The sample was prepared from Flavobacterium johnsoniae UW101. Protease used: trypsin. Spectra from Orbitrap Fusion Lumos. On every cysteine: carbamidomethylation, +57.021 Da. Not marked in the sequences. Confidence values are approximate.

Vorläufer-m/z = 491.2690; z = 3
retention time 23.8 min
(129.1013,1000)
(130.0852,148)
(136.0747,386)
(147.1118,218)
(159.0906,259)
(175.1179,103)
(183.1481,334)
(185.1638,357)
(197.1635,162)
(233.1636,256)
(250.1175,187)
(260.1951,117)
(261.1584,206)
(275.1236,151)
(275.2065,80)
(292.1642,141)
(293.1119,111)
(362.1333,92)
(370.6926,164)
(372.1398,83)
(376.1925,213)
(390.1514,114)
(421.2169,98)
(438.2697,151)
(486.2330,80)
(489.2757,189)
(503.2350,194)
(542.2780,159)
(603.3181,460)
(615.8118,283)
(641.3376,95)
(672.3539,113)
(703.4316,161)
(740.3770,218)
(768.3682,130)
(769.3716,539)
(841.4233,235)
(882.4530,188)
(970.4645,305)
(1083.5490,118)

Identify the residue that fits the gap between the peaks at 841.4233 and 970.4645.
The two peaks differ by 129.0412; this matches glutamate (E), residue mass 129.0426.

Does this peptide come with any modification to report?
No reportable modification.

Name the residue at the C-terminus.
Residue: arginine (R).

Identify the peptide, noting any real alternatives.
KIFLETHNISNR
P(correct): 99%
Alternative assignments: nothing close

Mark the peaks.
175.1179	y1+ +R
376.1925	y3+ +SN
489.2757	y4+ +I
603.3181	y5+ +N
740.3770	y6+ +H
370.6926	y6++
841.4233	y7+ +T
421.2169	y7++
970.4645	y8+ +E
1083.5490	y9+ +L
542.2780	y9++
615.8118	y10++ +F
672.3539	y11++ +I

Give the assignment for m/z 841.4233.
The ion y7+ gives the peak at m/z 841.4233; it corresponds to the last 7 residues (THNISNR), charge 1+.

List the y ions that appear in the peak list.
y1, y3, y4, y5, y6, y7, y8, y9, y10 and y11.

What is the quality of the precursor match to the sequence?
Calc. m/z 491.2720, error -6.2 ppm.